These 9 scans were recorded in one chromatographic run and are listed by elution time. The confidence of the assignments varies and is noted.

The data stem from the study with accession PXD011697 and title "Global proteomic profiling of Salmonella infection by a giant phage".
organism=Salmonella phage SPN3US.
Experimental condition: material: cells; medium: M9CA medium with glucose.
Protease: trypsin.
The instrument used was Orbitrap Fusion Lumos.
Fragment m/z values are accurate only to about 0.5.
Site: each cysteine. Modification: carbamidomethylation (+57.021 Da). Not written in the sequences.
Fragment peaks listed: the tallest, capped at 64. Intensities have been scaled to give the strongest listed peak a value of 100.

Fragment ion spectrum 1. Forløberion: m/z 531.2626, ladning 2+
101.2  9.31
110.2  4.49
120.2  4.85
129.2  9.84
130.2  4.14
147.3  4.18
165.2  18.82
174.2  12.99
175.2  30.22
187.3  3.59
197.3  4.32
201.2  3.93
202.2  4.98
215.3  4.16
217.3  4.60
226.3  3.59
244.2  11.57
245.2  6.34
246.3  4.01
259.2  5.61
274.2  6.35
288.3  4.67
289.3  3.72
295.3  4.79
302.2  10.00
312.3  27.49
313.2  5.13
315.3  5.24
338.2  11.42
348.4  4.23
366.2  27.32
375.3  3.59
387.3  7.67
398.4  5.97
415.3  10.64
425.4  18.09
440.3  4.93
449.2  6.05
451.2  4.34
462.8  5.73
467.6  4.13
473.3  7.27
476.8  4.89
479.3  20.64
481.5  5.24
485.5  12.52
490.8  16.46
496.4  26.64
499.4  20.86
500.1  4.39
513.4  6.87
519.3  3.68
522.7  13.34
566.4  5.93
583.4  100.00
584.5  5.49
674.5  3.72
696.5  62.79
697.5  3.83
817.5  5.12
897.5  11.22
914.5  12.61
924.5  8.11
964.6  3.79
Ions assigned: 175.2 -> y1 +R, 312.3 -> y2 +H, 425.4 -> y3 +I, 496.4 -> y4 +A, 583.4 -> y5 +S, 696.5 -> y6 +L, 914.5 -> y7 +W(+31.99), 366.2 -> b2 +M(+15.99)W(+31.99), 479.3 -> b3 +L, 295.3 -> y2-NH3, 897.5 -> y7-NH3, 120.2 -> a1, 338.2 -> a2, 451.2 -> a3, 110.2 -> imm H, 584.5 -> y5 13C, 697.5 -> y6 13C
Assignment: M(+15.99)W(+31.99)LSAIHR
Confidence: 0.90
Also possible: none found
Monoisotopic mass: 1060.5124 Da

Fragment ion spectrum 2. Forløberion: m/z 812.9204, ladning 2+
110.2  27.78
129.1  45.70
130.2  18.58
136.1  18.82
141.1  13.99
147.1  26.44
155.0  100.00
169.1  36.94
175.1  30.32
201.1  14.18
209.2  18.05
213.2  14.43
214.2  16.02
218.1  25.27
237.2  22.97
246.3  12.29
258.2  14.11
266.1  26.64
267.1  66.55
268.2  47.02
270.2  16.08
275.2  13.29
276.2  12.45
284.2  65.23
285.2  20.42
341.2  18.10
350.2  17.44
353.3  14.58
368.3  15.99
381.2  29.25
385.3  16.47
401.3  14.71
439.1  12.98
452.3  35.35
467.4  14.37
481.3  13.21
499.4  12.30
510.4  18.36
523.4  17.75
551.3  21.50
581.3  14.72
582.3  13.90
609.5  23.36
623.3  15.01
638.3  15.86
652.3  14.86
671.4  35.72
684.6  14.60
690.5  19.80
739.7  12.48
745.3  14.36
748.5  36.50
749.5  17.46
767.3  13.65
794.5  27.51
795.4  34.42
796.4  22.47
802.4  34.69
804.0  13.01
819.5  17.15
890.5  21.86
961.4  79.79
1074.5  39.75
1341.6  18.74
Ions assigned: 147.1 -> y1 +K, 218.1 -> y2 +A, 652.3 -> y6, 767.3 -> y7 +D, 961.4 -> y9 +GH, 481.3 -> y9^2+, 1074.5 -> y10 +L, 1341.6 -> y13 +PAV, 671.4 -> y13^2+, 284.2 -> b2 +(+26.02)-EK, 551.3 -> b5 +PAV, 129.1 -> y1-H2O, 201.1 -> y2-NH3, 266.1 -> b2-H2O, 267.1 -> b2-NH3, 353.3 -> a3, 381.2 -> y3 or b3, 452.3 -> y4 or b4, 523.4 -> y5 or a5, 804.0 -> p-H2O^2+, 110.2 -> imm H, 136.1 -> imm Y
Assignment: (+26.02)-EKPAVLGHDEAAYAK
Confidence: 0.55
Also possible: none found

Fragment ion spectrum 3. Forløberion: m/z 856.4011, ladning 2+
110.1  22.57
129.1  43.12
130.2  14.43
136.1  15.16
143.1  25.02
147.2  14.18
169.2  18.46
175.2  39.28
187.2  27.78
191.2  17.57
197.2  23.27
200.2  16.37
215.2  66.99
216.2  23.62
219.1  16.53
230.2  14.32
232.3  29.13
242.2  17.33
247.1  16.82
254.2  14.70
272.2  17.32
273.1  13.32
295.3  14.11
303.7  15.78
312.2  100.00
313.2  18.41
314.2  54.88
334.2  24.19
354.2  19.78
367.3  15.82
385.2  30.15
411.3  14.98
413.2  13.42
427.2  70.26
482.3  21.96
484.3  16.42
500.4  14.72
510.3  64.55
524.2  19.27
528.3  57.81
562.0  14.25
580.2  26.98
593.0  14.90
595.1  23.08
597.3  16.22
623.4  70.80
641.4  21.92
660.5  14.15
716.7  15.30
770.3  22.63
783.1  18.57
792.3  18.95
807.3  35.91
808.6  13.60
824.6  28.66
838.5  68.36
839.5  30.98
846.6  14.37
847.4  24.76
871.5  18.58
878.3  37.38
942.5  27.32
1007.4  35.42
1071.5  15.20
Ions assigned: 175.2 -> y1 +R, 623.4 -> y5, 871.5 -> y7 +TM(+15.99), 593.0 -> y10^2+ +LEA, 197.2 -> b2 +(+26.02)-IG, 528.3 -> b5 +DDT, 641.4 -> b6 +L, 510.3 -> b5-H2O, 169.2 -> a2, 500.4 -> a5, 312.2 -> y2 or b3, 427.2 -> b4 or y3, 770.3 -> y6 or b7, 942.5 -> y8 or b9, 1071.5 -> y9 or b10-H2O, 847.4 -> p-H2O^2+, 110.1 -> imm H
Assignment: (+26.02)-IGDDTLEATM(+15.99)PVDHR
Confidence: 0.85
Also possible: none found
Monoisotopic mass: 1710.7883 Da

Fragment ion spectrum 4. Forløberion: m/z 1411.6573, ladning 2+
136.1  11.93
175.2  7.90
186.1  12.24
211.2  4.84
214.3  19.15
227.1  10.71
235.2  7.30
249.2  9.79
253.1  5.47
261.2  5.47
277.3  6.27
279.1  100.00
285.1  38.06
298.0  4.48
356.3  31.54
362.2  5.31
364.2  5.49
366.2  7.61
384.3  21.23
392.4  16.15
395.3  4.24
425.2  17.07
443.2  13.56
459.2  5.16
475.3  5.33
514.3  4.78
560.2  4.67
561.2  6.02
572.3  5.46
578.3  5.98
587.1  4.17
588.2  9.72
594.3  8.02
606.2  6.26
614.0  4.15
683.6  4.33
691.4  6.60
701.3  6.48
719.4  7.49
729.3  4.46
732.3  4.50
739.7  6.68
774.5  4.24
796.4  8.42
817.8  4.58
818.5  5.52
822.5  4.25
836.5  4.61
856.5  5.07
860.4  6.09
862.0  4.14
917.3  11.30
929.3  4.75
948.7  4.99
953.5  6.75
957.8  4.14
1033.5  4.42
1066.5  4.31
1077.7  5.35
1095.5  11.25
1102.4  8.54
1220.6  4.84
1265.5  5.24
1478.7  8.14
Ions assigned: 279.1 -> y2 +PY, 392.4 -> y3 +L, 214.3 -> b2 +NV, 285.1 -> b3 +A, 384.3 -> b4 +V, 818.5 -> b8, 1102.4 -> b10 +FH, 1478.7 -> b13 +QTM(+15.99), 917.3 -> b16^2+ +PEE, 261.2 -> y2-H2O, 366.2 -> b4-H2O, 514.3 -> b5-NH3, 729.3 -> b7-H2O, 948.7 -> b9-NH3, 186.1 -> a2, 356.3 -> a4, 719.4 -> a7, 136.1 -> imm Y
Assignment: NVAVFDTAFHQTM(+15.99)PEESYLYALPY
Confidence: 0.90
Also possible: none found
Monoisotopic mass: 2821.2945 Da | Specificity: one end was not made by the enzyme

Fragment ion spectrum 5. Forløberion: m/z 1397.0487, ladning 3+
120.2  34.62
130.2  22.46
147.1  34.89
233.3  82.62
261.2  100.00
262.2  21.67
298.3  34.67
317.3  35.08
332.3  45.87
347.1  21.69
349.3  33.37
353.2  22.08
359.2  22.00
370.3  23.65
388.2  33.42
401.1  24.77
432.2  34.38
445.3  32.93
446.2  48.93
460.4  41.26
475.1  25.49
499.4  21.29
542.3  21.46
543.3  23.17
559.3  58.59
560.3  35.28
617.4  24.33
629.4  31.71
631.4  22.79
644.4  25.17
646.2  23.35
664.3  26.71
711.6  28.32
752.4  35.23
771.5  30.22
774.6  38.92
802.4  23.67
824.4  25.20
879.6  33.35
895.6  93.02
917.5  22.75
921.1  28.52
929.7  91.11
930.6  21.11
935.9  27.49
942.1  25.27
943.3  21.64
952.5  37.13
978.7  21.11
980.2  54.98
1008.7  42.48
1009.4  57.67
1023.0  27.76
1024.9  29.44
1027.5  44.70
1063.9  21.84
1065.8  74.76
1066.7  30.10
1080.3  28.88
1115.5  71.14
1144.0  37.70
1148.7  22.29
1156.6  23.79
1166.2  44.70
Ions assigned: 147.1 -> y1 +K, 317.3 -> y3 +AV, 446.2 -> y4 +E, 559.3 -> y5 +I, 929.7 -> y18^2+, 980.2 -> y19^2+ +T, 261.2 -> b2 +LF, 332.3 -> b3 +A, 460.4 -> b4 +Q, 802.4 -> b8, 917.5 -> b9 +D, 895.6 -> b17^2+, 1008.7 -> b19^2+ +IL, 1065.8 -> b20^2+ +N, 1115.5 -> b21^2+ +V, 130.2 -> y1-NH3, 542.3 -> y5-NH3, 499.4 -> b5-H2O, 1156.6 -> b22-H2O^2+, 233.3 -> a2, 120.2 -> imm F
Assignment: LFAQGATLDLTHPHVMGILNVTPDSFSDGGAHNTLIEAVK selected as M+2
Confidence: 0.85
Also possible: none found
Monoisotopic mass: 4186.1157 Da

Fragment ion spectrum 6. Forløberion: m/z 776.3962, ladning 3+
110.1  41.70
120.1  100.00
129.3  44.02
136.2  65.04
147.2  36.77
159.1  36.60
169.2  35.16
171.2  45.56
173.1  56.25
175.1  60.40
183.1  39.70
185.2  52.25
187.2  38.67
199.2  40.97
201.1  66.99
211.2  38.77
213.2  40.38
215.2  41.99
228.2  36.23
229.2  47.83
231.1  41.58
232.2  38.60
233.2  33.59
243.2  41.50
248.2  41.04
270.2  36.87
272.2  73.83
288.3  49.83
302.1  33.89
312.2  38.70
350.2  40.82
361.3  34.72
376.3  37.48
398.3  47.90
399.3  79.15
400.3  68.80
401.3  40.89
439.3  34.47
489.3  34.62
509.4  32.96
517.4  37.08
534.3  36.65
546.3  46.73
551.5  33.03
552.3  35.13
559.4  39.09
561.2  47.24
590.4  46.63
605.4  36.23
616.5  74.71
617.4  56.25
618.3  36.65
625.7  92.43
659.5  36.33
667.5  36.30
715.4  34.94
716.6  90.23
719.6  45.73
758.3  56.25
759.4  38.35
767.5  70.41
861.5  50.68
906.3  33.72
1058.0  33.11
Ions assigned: 147.2 -> y1 +K, 590.4 -> y6, 861.5 -> y9 +SAL, 546.3 -> b5, 248.2 -> y2 or b2, 361.3 -> y3 or b3, 120.1 -> imm F, 136.2 -> imm Y
Assignment: SCLNAPYVEGQFVSALSAAITK selected as M+1
Confidence: 0.60
Also possible: none found

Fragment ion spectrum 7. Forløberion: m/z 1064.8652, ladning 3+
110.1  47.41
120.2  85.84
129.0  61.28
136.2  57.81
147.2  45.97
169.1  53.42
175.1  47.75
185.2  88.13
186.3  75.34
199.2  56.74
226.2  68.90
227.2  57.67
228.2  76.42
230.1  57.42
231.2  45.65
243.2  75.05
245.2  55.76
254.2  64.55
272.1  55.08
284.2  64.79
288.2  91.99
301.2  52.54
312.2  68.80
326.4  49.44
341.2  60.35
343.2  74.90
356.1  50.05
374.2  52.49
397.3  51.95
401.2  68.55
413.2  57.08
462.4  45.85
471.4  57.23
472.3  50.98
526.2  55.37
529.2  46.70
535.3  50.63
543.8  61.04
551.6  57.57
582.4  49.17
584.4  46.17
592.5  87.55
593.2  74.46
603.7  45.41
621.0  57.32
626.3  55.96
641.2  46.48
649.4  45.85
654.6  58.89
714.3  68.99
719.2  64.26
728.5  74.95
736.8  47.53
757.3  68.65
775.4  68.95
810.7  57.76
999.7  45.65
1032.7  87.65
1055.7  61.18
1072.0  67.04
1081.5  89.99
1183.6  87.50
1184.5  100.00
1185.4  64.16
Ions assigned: 175.1 -> y1 +R, 535.3 -> y5, 526.2 -> b4, 1183.6 -> b10, 592.5 -> b10^2+, 228.2 -> y2-H2O, 110.1 -> imm H, 120.2 -> imm F, 136.2 -> imm Y
Assignment: QRLQQLAETDIAVWFYGEHGTGRMTGAR selected as M+1
Confidence: 0.40
Also possible: none found

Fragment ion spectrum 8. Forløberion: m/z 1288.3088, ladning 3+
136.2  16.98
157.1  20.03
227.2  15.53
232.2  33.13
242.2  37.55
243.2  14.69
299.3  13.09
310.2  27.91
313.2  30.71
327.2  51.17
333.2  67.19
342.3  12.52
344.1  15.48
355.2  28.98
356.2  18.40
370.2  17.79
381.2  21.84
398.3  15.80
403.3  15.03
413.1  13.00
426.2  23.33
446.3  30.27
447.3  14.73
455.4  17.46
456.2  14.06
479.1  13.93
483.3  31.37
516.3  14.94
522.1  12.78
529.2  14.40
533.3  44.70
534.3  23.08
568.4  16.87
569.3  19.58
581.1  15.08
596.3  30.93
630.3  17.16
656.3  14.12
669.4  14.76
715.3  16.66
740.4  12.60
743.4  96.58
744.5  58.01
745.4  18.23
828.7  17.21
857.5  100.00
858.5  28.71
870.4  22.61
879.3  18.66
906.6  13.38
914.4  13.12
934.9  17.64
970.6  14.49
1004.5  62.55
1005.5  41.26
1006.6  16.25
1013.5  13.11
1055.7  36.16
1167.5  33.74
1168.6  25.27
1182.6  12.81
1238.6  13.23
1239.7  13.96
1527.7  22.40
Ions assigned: 232.2 -> y2 +GR, 333.2 -> y3 +T, 446.3 -> y4 +I, 533.3 -> y5 +S, 743.4 -> y7 +PL, 1004.5 -> y9 +FN, 1167.5 -> y10 +Y, 1238.6 -> y11 +A, 1527.7 -> y13 +EC, 242.2 -> b3 +ALG, 355.2 -> b4 +I, 426.2 -> b5 +A, 483.3 -> b6 +G, 596.3 -> b7 +I, 1055.7 -> b22^2+, 516.3 -> y5-NH3, 157.1 -> a2, 327.2 -> a4, 568.4 -> a7, 1239.7 -> a14, 857.5 -> y8 or b10, 1182.6 -> a13 or y21-H2O^2+, 136.2 -> imm Y, 744.5 -> y7 13C, 1005.5 -> y9 13C
Assignment: ALGIAGIFGGEHSGVN(+0.98)GETQNVLLECAYFNPLSITGR
Confidence: 0.60
Also possible: ALGIAGIFGGEHSGVNGETQN(+0.98)VLLECAYFNPLSITGR (prob. 0.10); ALGIAGIFGGEHSGVNGETQNVLLECAYFNPLSITGR selected as M+1 (prob. 0.05); ALGIAGIFGGEHSGVNGETQ(+0.98)NVLLECAYFNPLSITGR (prob. 0.05)

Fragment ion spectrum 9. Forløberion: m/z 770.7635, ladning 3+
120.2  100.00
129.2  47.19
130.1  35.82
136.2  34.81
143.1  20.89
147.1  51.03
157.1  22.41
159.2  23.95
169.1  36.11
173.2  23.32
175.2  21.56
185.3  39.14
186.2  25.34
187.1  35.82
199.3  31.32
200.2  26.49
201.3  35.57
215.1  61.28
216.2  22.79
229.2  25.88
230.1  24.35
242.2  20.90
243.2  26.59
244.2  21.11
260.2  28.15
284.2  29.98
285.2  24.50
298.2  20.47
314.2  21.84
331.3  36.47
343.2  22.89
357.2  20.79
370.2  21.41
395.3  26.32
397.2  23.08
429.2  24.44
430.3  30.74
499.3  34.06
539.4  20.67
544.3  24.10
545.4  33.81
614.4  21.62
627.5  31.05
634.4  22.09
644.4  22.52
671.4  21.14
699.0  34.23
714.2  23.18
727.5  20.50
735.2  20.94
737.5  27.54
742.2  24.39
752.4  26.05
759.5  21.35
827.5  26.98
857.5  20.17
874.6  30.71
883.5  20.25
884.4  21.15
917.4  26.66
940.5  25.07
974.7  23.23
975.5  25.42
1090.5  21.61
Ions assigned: 175.2 -> y1 +R, 1090.5 -> y19^2+, 187.1 -> b2 +EG, 429.2 -> b4 +EL, 699.0 -> b13^2+, 157.1 -> y1-H2O, 169.1 -> b2-H2O, 298.2 -> b3-H2O, 539.4 -> b10-H2O^2+, 884.4 -> y15^2+ or b16^2+
Assignment: EGELIPVDNQTSLEKIRLVR selected as M+1
Confidence: 0.45
Also possible: none found